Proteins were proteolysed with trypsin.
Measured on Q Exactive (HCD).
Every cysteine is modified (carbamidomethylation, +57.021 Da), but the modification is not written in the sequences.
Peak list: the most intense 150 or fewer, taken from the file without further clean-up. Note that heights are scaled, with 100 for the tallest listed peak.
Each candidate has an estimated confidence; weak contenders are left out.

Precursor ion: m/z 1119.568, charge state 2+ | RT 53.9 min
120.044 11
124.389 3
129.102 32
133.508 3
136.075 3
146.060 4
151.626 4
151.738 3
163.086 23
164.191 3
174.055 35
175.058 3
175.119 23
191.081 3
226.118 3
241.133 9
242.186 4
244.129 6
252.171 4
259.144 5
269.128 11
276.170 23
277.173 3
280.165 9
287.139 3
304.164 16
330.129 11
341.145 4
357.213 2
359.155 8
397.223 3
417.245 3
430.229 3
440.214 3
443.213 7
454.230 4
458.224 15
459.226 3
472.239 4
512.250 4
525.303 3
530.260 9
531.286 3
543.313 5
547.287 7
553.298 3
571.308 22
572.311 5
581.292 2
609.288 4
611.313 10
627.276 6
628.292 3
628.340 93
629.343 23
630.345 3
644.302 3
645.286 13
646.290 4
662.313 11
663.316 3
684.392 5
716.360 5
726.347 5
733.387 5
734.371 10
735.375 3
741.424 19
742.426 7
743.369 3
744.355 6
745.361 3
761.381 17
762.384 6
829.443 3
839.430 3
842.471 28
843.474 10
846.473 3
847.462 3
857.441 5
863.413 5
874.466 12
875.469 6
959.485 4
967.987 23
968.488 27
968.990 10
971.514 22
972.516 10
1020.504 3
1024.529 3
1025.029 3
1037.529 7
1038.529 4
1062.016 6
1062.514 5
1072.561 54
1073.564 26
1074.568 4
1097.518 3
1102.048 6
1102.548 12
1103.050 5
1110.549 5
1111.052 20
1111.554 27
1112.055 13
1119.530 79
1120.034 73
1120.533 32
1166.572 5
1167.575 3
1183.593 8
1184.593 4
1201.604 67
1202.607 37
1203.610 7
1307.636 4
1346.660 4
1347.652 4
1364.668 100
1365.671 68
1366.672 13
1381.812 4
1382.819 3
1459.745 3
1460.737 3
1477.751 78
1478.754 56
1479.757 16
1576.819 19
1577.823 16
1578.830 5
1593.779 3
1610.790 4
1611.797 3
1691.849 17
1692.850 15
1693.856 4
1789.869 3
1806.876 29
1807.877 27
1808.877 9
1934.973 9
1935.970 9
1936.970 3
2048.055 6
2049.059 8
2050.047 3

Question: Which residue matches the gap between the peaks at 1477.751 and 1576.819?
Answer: The interval measures 99.068 and matches valine (V), residue mass 99.068.

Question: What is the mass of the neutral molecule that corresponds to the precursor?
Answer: First m/z − 1.00728, then × 2: 2237.121 Da.

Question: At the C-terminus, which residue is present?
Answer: Arginine, i.e. R.

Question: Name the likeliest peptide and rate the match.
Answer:
1. W(kyn)LKDDVLYETETLPNLER, 90%

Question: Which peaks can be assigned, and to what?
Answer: y(11) 1364.668, y(5) 628.340, y(12) 1477.751, y(11) M+1 1365.671, y(10) 1201.604, y(12) M+1 1478.754, y(9) 1072.561, y(10) M+1 1202.607, y(15) 1806.876, y(7) 842.471, p-NH3++ M+1 1111.554, y(15) M+1 1807.877, b(16)++ M+1 968.488, y(9) M+1 1073.564, y(5) M+1 629.343, a(1) 163.086, b(16)++ 967.987, a(2) 276.170, y(1) 175.119, y(8) 971.514, p-NH3++ 1111.052, y(13) 1576.819, y(6) 741.424, b(6) 761.381, y(14) 1691.849, y(13) M+1 1577.823, b(2) 304.164, y(12) M+2 1479.757, y(14) M+1 1692.850, internal-KDDV 458.224, p-NH3++ M+2 1112.055, b(5)-NH3 645.286, y(11) M+2 1366.672, b(7) 874.466, b(5) 662.313, internal-DDV 330.129, y(7) M+1 843.474, y(5)-NH3 611.313, y(8) M+1 972.516, b(16)++ M+2 968.990, b(16) M+1 1935.970, y(15) M+2 1808.877, b(4)-NH3 530.260, b(16) 1934.973, internal-KDD 359.155, y(17) M+1 2049.059, y(10)-H2O 1183.593, internal-DDVL 443.213, b(4) 547.287, b(8) 1037.529, y(6) M+1 742.426, y(10) M+2 1203.610, b(6)-NH3 744.355, internal-KD 244.129, b(7) M+1 875.469, y(17) 2048.055, b(6) M+1 762.384, a(6) 733.387, b(7)-NH3 857.441, b(9) 1166.572, y(13) M+2 1578.830, y(10)-H2O M+1 1184.593, b(16)-NH3++ 959.485, y(9) M+2 1074.568, y(14) M+2 1693.856, internal-PNLE 454.230, y(11)-H2O 1346.660, b(5)-NH3 M+1 646.290, b(13) 1610.790, internal-LK 242.186, internal-LKDD 472.239, y(11)-H2O M+1 1347.652, b(8) M+1 1038.529, b(5) M+1 663.316, y(3) 417.245, y(17)++ M+1 1025.029, b(13) M+1 1611.797, Y immonium 136.075, y(4) 531.286, b(16) M+2 1936.970, b(13)-NH3 1593.779, y(12)-H2O 1459.745, y(12)-H2O M+1 1460.737, a(2) M+1 277.173, y(17) M+2 2050.047, internal-KDDV M+1 459.226, y(17)++ 1024.529, a(7) 846.473, b(5)-H2O 644.302, y(5) M+2 630.345, b(9) M+1 1167.575, b(6)-H2O 743.369, b(8)-NH3 1020.504, b(6)-NH3 M+1 745.361, internal-LKD 357.213